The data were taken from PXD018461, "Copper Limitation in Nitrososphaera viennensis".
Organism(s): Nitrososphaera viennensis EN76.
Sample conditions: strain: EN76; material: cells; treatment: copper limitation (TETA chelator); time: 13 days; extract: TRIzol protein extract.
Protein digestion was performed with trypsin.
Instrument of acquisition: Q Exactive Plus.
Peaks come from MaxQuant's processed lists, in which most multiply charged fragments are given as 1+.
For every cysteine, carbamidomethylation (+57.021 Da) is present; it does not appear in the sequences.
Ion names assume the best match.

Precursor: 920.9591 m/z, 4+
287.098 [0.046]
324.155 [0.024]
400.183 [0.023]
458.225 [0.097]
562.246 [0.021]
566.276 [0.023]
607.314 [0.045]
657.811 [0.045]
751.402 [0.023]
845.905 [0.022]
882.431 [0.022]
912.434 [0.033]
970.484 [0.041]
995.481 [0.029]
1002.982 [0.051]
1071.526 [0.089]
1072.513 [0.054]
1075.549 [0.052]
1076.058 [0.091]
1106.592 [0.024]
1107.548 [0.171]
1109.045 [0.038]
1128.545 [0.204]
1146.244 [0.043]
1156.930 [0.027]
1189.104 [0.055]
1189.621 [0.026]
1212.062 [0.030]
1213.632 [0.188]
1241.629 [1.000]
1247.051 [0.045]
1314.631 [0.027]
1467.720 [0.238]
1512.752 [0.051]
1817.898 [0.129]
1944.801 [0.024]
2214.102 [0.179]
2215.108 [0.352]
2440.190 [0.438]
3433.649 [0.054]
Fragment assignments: 458.225 is y7 2+, 1314.631 is y11, 657.811 is y11 2+, 1817.898 is y15, 2214.102 is y19, 1107.548 is y19 2+, 2440.190 is y21, 1071.526 is b10, 1128.545 is b11, 1241.629 is b12, 1467.720 is b14, 751.402 is b21 3+, 1075.549 is y19-CH4SO 2+, 1213.632 is a12, 287.098 is int NDG, 324.155 is int PEP, 400.183 is int NDGL, 1076.058 is y19-CH4SO 2+ iso1, 2215.108 is y19 iso1
Top hit: VFDGLGRPNDGLPEPIADKFLDVNGEPM(+15.99)NPERR, probability 0.90
Modified residues: oxidation on M28 | Calculated mass: 3679.8053 Da | Error: +0.5 ppm | Bonds covered: 8 of 32